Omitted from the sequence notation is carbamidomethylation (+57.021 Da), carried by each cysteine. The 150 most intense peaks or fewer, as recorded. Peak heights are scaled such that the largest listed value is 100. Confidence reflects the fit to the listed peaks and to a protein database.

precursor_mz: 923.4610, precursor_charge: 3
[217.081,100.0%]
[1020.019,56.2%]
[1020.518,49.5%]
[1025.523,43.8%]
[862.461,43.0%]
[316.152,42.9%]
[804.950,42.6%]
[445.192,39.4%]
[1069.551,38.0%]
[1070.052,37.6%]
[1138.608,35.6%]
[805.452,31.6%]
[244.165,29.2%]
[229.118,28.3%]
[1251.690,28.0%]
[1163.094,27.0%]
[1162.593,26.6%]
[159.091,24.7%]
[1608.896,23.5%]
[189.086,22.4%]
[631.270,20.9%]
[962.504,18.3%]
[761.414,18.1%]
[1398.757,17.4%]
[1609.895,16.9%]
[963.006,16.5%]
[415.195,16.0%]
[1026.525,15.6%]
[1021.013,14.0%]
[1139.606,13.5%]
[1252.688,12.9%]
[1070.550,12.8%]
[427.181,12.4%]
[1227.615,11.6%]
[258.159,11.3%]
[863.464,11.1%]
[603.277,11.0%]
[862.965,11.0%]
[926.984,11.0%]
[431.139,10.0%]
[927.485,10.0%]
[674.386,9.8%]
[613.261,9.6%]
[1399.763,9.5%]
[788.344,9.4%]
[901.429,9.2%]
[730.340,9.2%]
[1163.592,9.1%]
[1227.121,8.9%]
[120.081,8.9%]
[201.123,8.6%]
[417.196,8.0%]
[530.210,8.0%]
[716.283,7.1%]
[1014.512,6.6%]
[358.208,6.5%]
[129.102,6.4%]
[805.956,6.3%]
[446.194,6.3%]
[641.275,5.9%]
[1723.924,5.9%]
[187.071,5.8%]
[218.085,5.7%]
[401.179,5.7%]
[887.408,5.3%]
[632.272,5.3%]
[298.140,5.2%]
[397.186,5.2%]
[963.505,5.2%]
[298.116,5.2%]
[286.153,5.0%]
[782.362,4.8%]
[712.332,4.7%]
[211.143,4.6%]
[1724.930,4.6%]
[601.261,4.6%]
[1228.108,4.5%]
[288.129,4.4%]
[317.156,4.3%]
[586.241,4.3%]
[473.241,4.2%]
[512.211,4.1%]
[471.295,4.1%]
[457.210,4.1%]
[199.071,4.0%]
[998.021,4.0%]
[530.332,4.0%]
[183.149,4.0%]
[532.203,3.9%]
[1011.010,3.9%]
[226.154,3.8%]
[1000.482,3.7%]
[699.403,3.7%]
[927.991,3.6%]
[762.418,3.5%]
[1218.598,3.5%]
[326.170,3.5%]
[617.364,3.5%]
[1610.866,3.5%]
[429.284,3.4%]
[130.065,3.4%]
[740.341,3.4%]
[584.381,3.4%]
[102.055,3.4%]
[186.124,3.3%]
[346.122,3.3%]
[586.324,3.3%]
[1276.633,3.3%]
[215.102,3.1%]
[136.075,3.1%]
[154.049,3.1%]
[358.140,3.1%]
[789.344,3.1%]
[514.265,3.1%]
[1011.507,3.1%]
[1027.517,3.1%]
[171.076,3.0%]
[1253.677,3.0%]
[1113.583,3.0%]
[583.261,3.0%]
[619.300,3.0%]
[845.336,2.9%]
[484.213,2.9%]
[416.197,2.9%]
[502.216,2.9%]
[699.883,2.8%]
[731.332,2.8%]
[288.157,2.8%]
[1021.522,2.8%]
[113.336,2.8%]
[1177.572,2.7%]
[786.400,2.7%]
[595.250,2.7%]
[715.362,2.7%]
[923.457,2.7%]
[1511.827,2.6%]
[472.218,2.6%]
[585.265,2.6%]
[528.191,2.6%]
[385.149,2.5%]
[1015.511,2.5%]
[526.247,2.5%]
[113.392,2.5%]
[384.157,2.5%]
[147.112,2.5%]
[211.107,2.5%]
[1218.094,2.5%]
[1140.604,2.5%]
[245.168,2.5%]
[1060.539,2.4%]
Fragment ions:
m/z 102.055: immonium E
m/z 120.081: immonium F
m/z 129.102: y1-H2O
m/z 136.075: immonium Y
m/z 147.112: y1
m/z 159.091: immonium W
m/z 183.149: int(PL-CO)
m/z 186.124: int(GK)
m/z 187.071: int(DA)
m/z 189.086: a2
m/z 199.071: b2-H2O
m/z 201.123: int(EV-CO)
m/z 211.107: int(EV-H2O)
m/z 211.143: int(PL)
m/z 215.102: int(VD)
m/z 217.081: b2
m/z 218.085: b2 iso1
m/z 226.154: y2-H2O
m/z 229.118: int(EV)
m/z 244.165: y2
m/z 245.168: y2 iso1
m/z 258.159: int(WV-CO)
m/z 286.153: int(WV)
m/z 288.157: a3
m/z 298.140: b3-H2O
m/z 316.152: b3
m/z 317.156: b3 iso1
m/z 326.170: int(DPL)
m/z 397.186: int(VEW-H2O)
m/z 401.179: int(WVD)
m/z 415.195: int(VEW)
m/z 416.197: int(VEW) iso1
m/z 417.196: a4
m/z 427.181: b4-H2O
m/z 429.284: y4
m/z 431.139: int(DAED)
m/z 445.192: b4
m/z 446.194: b4 iso1
m/z 471.295: int(PLFL)
m/z 472.218: int(WVDA)
m/z 473.241: int(DPLF)
m/z 514.265: int(VEWV)
m/z 530.332: y5
m/z 584.381: int(PLFLL)
m/z 603.277: a5
m/z 613.261: b5-H2O
m/z 617.364: y6
m/z 631.270: b5
m/z 632.272: b5 iso1
m/z 674.386: y7
m/z 699.883: y13^2+
m/z 712.332: b6-H2O
m/z 730.340: b6
m/z 761.414: y8
m/z 762.418: y8 iso1
m/z 804.950: y15^2+
m/z 805.452: y15^2+ iso1
m/z 805.956: y15^2+ iso2
m/z 862.461: y9
m/z 863.464: y9 iso1
m/z 923.457: p^3+
m/z 926.984: y17^2+
m/z 927.485: y17^2+ iso1
m/z 927.991: y17^2+ iso2
m/z 962.504: y18^2+
m/z 963.006: y18^2+ iso1
m/z 963.505: y18^2+ iso2
m/z 1011.010: y19-H2O^2+
m/z 1011.507: y19-H2O^2+ iso1
m/z 1020.019: y19^2+
m/z 1020.518: y19^2+ iso1
m/z 1021.013: y19^2+ iso2
m/z 1021.522: y19^2+ iso3
m/z 1025.523: y10
m/z 1026.525: y10 iso1
m/z 1060.539: y20-H2O^2+
m/z 1069.551: y20^2+
m/z 1070.052: y20^2+ iso1
m/z 1070.550: y20^2+ iso2
m/z 1138.608: y11
m/z 1139.606: y11 iso1
m/z 1140.604: y11 iso2
m/z 1162.593: y21^2+
m/z 1163.094: y21^2+ iso1
m/z 1163.592: y21^2+ iso2
m/z 1227.121: y22^2+
m/z 1227.615: y22^2+ iso1
m/z 1228.108: y22^2+ iso2
m/z 1251.690: y12
m/z 1252.688: y12 iso1
m/z 1398.757: y13
m/z 1399.763: y13 iso1
m/z 1608.896: y15
m/z 1609.895: y15 iso1
m/z 1723.924: y16
m/z 1724.930: y16 iso1
ID: SEVEWVDAEDPLFLLYTSGSTGKPK
Match confidence: 99%
Close rivals: nothing close
Mods: none; Molecular formula: C126H190N28O42; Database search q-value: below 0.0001; Precursor neutral mass: 2767.361 Da

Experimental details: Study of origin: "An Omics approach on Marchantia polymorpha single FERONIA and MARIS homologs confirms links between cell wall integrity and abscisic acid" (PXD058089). Organism(s): Marchantia polymorpha. Sample conditions: run type: fraction series; material: thallus with rhizoids; pooled conditions: Tak-1, Tak-2, Mpfer-1, Mpmri-1; extract: strong cation exchange fractionation; fraction: SCX fraction 8. Proteins were proteolysed with trypsin. The spectra come from Q Exactive Plus, and fragmentation was by HCD.